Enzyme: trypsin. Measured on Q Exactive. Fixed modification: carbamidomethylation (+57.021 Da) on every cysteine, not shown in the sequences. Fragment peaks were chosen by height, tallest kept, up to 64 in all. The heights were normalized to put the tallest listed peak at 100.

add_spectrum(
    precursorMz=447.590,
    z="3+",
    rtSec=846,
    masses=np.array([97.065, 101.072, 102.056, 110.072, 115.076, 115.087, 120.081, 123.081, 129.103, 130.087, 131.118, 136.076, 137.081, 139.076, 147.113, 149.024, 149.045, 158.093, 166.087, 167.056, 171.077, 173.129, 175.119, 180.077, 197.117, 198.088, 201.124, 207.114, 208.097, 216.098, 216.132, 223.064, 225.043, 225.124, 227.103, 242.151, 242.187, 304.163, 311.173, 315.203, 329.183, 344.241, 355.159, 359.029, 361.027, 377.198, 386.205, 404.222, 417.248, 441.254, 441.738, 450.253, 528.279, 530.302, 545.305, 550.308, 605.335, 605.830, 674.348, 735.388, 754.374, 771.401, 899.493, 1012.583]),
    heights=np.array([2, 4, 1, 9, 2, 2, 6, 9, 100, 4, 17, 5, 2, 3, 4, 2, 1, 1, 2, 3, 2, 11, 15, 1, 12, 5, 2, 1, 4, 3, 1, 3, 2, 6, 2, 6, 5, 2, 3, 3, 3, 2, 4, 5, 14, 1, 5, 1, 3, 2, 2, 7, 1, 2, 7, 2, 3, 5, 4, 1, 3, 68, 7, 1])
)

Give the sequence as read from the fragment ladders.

Precursor m/z = 447.590, charge = 3+, neutral mass = 1339.748 Da.

y ions, from the C-terminus, starting at water plus a proton (19.018):
y1 175.119: +156.101 = R
y2 304.163: +129.044 = E
y3 417.248: +113.085 = L/I
y4 545.305: +128.057 = Q
y5 674.348: +129.043 = E
y6 771.401: +97.053 = P
y7 899.493: +128.092 = K
y8 1012.583: +113.090 = L/I
Step from the final y ion to the whole peptide (MH+): 328.17 = residues not identified by this step

Beginning at a proton (1.007), read the b ions from the N-terminus:
b2 242.151: +241.144 = a mass that would fit L/I + Q
b3 329.183: +87.032 = S

Combined: [gap 241.144]SLKPEQLER. These steps give only the mass of each gap. L stands for leucine or isoleucine, which have the same mass.

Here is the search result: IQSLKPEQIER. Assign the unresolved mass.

The gap of 241.144 is IQ, calculated 241.143.
Its calculated mass is 1339.746 Da, and the precursor gives 1339.748.

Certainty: near certain
Labelled peaks: 175.119: y1; 304.163: y2; 417.248: y3; 545.305: y4; 674.348: y5; 771.401: y6; 386.205: y6^2; 899.493: y7; 450.253: y7^2; 1012.583: y8; 550.308: y9^2; 242.151: b2; 329.183: b3; 158.093: y1-NH3; 528.279: y4-NH3; 754.374: y6-NH3; 377.198: y6-H2O^2; 441.738: y7-NH3^2; 605.335: y10-H2O^2; 605.830: y10-NH3^2; 225.124: b2-NH3; 311.173: b3-H2O; 355.159: int PEQ; 101.072: imm Q; 102.056: imm E